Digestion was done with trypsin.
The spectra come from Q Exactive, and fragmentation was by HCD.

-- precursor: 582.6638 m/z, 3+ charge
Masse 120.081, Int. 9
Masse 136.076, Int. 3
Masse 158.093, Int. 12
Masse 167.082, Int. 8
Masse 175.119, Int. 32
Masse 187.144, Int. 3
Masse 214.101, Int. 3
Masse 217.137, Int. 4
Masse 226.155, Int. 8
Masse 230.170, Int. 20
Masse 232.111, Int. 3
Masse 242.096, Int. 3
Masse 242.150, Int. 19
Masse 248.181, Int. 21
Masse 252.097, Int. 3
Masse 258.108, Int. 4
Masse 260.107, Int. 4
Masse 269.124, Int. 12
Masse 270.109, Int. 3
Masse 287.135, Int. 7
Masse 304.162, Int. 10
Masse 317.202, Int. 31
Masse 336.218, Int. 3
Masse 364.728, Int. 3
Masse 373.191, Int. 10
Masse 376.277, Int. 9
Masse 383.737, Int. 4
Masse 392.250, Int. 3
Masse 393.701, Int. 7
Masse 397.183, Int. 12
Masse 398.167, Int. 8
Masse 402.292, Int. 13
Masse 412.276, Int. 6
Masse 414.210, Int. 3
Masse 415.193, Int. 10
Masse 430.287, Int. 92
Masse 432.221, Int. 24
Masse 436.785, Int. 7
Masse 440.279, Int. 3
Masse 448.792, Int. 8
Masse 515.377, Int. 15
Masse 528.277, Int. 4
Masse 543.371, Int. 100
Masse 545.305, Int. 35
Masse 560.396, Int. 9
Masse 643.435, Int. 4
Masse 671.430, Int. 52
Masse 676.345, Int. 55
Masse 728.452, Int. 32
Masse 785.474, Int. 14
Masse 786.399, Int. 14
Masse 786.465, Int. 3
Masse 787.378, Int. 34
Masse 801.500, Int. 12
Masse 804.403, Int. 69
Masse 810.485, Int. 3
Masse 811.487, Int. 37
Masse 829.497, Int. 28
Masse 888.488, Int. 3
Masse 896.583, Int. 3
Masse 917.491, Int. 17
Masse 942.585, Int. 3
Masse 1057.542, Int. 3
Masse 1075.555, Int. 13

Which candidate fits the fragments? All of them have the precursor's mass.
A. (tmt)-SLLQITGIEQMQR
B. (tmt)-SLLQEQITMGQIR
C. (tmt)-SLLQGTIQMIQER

Candidate C.

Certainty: very strong, 99%
Explained peaks: y_1-NH3 158.093 | y_1 175.119 | intact tag 230.170 | internal QM-CO 232.111 | internal LQ 242.150 | internal QE 258.108 | internal QM 260.107 | y_2-NH3 287.135 | y_2 304.162 | b_1 317.202 | internal IQM 373.191 | y_6-H2O 2+ 393.701 | a_2 402.292 | b_2-H2O 412.276 | y_3-H2O 414.210 | y_3-NH3 415.193 | b_2 430.287 | y_3 432.221 | a_3 515.377 | y_4-NH3 528.277 | b_3 543.371 | y_4 545.305 | a_4 643.435 | b_4 671.430 | y_5 676.345 | b_5 728.452 | y_6-H2O 786.399 | y_6-NH3 787.378 | a_6 801.500 | y_6 804.403 | b_6-H2O 811.487 | b_6 829.497 | y_7 917.491 | b_7 942.585 | y_9-H2O 1057.542 | y_9 1075.555